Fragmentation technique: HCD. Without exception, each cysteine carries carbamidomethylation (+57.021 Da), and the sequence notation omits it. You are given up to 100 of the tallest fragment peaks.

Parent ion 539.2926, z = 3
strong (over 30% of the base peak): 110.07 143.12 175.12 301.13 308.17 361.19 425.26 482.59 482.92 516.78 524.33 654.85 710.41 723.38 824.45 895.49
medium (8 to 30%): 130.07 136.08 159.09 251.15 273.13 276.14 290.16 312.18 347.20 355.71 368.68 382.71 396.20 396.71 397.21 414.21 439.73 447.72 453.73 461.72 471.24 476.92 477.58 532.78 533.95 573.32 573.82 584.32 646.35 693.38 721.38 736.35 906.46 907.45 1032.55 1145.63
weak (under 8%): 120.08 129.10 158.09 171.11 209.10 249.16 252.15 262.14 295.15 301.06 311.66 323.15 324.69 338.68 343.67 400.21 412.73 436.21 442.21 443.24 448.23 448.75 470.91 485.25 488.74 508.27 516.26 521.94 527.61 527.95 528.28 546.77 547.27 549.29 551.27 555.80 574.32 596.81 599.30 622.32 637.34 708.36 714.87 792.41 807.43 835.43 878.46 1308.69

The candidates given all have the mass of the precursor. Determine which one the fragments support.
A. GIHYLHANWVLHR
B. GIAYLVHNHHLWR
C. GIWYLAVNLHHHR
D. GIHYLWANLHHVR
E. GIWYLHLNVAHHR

Which one? A, GIHYLHANWVLHR. b and y ion matches: 27 for A, 5 for B, 6 for C, 13 for D and 6 for E.

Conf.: confident, 99%
Fragment assignments: y3 425.26, imm H 110.07, y4 524.33, a2 143.12, y5 710.41, y11+++ iso1 482.92, y6 824.45, y1 175.12, y11+++ 482.59, y11++ 723.38, y7 895.49, b3 308.17, y10++ 654.85, b6++ 361.19, y8++ 516.78, int. HY 301.13, b3-H2O 290.16, imm W 159.09, b8++ 453.73, y2 312.18, y5-NH3++ 347.20, int. HY-CO 273.13, int. IHY 414.21, b4 471.24, y8 1032.55, b6 721.38, y9 1145.63, int. IH 251.15, b5 584.32, b8 906.46, imm Y 136.08, b7++ 396.71, y9++ iso1 573.82, y9++ 573.32, y10-NH3++ 646.35, y7-NH3++ 439.73, y5-NH3 693.38, y5++ 355.71, y6-NH3 807.43, y7-NH3 878.46, int. HYLH 551.27, int. HA 209.10, b9++ iso1 547.27, y8-NH3++ 508.27, b7 792.41, b9++ 546.77, a4 443.24, y2-NH3 295.15, b2 171.11, y6++ 412.73, y11-NH3++ 714.87, int. HAN 323.15, y10 1308.69, y1-NH3 158.09, int. YLHA 485.25